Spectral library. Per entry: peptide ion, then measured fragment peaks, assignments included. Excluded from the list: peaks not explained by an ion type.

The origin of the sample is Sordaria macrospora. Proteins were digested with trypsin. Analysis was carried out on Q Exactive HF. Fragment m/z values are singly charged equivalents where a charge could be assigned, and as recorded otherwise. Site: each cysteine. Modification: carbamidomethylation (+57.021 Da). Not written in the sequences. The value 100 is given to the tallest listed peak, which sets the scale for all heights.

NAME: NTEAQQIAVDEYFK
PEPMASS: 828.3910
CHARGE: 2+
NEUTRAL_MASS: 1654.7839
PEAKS
120.0807=8 "immonium F"
129.1025=8 "y1-H2O"
136.0759=13 "immonium Y"
147.1127=8 "y1"
188.1037=10 "a2"
198.0874=10 "b2-H2O"
199.0719=7 "b2-NH3"
200.1037=5 "internal-AQ"
216.0982=43 "b2"
257.1246=4 "internal-QQ"
294.1809=8 "y2"
327.1302=13 "b3-H2O"
328.1134=3 "b3-NH3"
345.1405=11 "b3"
398.1652=7 "b4-H2O"
399.1538=4 "b4-NH3"
416.1766=9 "b4"
457.2506=9 "y3"
586.2910=14 "y4"
672.2958=5 "b6"
701.3160=18 "y5"
800.3798=15 "y6"
871.4240=100 "y7"
984.5067=26 "y8"
1095.5328=11 "y9-NH3"
1112.5577=18 "y9"
1222.6071=3 "y10-H2O"
1240.6202=10 "y10"
1311.6528=23 "y11"
1440.6931=9 "y12"
Posterior probability: 0.90

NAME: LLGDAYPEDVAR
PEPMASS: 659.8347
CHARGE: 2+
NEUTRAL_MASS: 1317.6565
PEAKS
136.0758=22 "immonium Y"
171.1130=3 "internal-LG"
175.1190=14 "y1"
199.1805=60 "a2"
207.1120=2 "internal-AY-CO"
227.1754=21 "b2"
235.1077=3 "internal-AY"
244.0931=9 "internal-GDA"
246.1558=3 "y2"
284.1964=5 "b3"
286.1399=12 "internal-LGD"
342.1297=3 "internal-PED"
343.6771=5 "y6++"
345.2231=19 "y3"
357.1767=11 "internal-LGDA"
399.2252=5 "b4"
407.1553=3 "internal-GDAY"
441.1987=2 "internal-PEDV"
442.2643=4 "a5"
460.2503=7 "y4"
470.2573=3 "b5"
589.2950=3 "y5"
669.3206=4 "y6-NH3"
686.3475=100 "y6"
849.4094=35 "y7"
920.4475=34 "y8"
1035.4733=11 "y9"
1074.4916=3 "y10-H2O"
1092.4952=97 "y10"
1205.5762=8 "y11"
Posterior probability: 0.99

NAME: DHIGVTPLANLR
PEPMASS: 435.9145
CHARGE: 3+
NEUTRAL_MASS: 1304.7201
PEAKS
110.0720=7 "immonium H"
143.1181=12 "internal-IG-CO"
158.0929=5 "y1-NH3"
171.1127=10 "internal-IG"
173.1290=42 "internal-VT-CO"
175.1194=20 "y1"
183.1134=6 "internal-VT-H2O"
183.1499=20 "internal-PL-CO"
186.0878=8 "internal-AN"
201.1239=21 "internal-VT"
211.1443=6 "internal-PL"
225.0991=3 "a2"
235.0834=3 "b2-H2O"
253.0938=56 "b2"
271.1764=7 "y2-NH3"
288.2039=7 "y2"
299.1701=3 "internal-LAN"
366.1782=27 "b3"
402.2458=18 "y3"
423.1992=40 "b4"
473.2850=100 "y4"
494.2736=12 "a5"
522.2672=28 "b5"
586.3699=54 "y5"
605.3054=30 "b6-H2O"
623.3152=22 "b6"
683.4205=71 "y6"
Posterior probability: 0.99

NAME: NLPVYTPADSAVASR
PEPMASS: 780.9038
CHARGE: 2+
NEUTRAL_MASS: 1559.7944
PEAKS
136.0758=5 "immonium Y"
169.1335=31 "internal-PV-CO"
175.1189=2 "y1"
197.1287=31 "internal-PV"
200.1394=26 "a2"
228.1347=7 "b2"
237.1225=1 "internal-YT-CO"
265.1173=2 "internal-YT"
308.1610=1 "b3-NH3"
325.1859=9 "b3"
333.1905=1 "y3"
360.1913=17 "internal-PVY"
424.2567=2 "b4"
461.2393=15 "internal-PVYT"
487.7452=2 "y10++"
587.3210=1 "b5"
590.3270=11 "y6"
688.3683=1 "b6"
776.3881=2 "y8"
873.4435=100 "y9"
974.4922=36 "y10"
1119.5417=6 "y11-H2O"
1137.5524=57 "y11"
1236.6271=6 "y12"
1315.6591=8 "y13-H2O"
1333.6785=54 "y13"
Posterior probability: 0.99

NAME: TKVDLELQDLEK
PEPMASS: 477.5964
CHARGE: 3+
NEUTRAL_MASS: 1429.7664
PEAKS
101.0715=23 "immonium Q"
102.0555=48 "immonium E"
129.1023=91 "y1-H2O"
130.0865=27 "y1-NH3"
147.1130=56 "y1"
222.6264=9 "b4++"
230.1490=30 "b2"
258.1448=50 "y2-H2O"
276.1553=32 "y2"
340.1499=17 "internal-DLE-H2O"
357.1754=42 "internal-LQD"
358.1611=8 "internal-DLE"
389.2397=46 "y3"
426.2343=9 "b4-H2O"
444.2436=57 "b4"
457.2264=17 "internal-VDLE"
484.2754=17 "internal-LELQ"
486.2220=18 "internal-ELQD"
504.2661=97 "y4"
557.3293=60 "b5"
614.3118=29 "y5-H2O"
615.3000=99 "y5-NH3"
632.3253=100 "y5"
668.3630=17 "b6-H2O"
686.3735=80 "b6"
745.4097=92 "y6"
856.4415=11 "y7-H2O"
Posterior probability: 0.99

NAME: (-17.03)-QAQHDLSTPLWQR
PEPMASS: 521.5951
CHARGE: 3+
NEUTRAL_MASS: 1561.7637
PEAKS
110.0719=40 "immonium H"
155.0823=26 "a2"
159.0910=22 "immonium W"
175.1193=43 "y1"
489.2556=71 "y3"
563.2197=78 "b5"
602.3435=45 "y4"
676.3026=35 "b6"
699.3945=100 "y5"
745.3256=38 "b7-H2O"
Posterior probability: 0.99